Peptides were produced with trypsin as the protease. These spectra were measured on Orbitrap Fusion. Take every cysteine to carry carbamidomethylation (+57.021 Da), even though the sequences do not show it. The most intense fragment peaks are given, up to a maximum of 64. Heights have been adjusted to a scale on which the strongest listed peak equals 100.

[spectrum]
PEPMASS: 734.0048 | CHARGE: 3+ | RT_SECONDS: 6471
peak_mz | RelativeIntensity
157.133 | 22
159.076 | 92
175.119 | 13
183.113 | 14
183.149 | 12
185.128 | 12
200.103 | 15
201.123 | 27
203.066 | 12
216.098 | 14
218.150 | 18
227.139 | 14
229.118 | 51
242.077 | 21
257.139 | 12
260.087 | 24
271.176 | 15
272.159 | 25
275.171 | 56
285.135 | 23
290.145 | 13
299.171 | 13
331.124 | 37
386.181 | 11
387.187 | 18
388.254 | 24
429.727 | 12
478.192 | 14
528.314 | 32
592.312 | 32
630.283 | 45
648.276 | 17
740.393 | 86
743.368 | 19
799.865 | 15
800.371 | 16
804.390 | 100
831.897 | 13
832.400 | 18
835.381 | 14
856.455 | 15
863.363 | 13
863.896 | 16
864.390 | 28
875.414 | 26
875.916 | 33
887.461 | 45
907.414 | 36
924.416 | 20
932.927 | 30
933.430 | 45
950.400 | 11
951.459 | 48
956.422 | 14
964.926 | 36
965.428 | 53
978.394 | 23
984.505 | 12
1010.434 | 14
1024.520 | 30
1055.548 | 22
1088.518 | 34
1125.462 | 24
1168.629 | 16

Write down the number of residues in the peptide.
The peptide has 21 residues.

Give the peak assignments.
- 218.150: y2
- 275.171: y3
- 388.254: y4
- 592.312: y6
- 804.390: y8
- 951.459: y9
- 1088.518: y10
- 799.865: y14(2+)
- 835.381: y15(2+)
- 863.896: y16(2+)
- 907.414: y17(2+)
- 964.926: y18(2+)
- 159.076: b2
- 272.159: b3
- 387.187: b4
- 965.428: b10
- 201.123: y2-NH3
- 528.314: y6-CH4SO
- 740.393: y8-CH4SO
- 887.461: y9-CH4SO
- 1024.520: y10-CH4SO
- 831.897: y16-CH4SO(2+)
- 875.414: y17-CH4SO(2+)
- 932.927: y18-CH4SO(2+)
- 157.133: internal AI-CO
- 185.128: internal AI
- 203.066: internal DS
- 216.098: internal SGA
- 229.118: internal ID
- 242.077: internal DSG-H2O
- 257.139: internal FH-CO
- 260.087: internal DSG
- 285.135: internal FH
- 331.124: internal DSGA
- 386.181: internal TFH
- 800.371: y14(2+) isotope
- 832.400: y16-CH4SO(2+) isotope
- 875.916: y17-CH4SO(2+) isotope
- 933.430: y18-CH4SO(2+) isotope

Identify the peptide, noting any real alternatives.
SAIDSGAFDTFHFPDGM[Oxidation]IGAK (near certain, 99%)

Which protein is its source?
Branched-chain amino acid ABC transporter, periplasmic substrate-binding protein (SPO1939, Q5LS31, Ruegeria pomeroyi), residues 241 to 261.

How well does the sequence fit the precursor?
The mass error is -0.8 ppm, as the calculated m/z is 734.0054.

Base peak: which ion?
That peak, m/z 804.390, is y8: the last 8 residues (PDGMIGAK), charge 1+.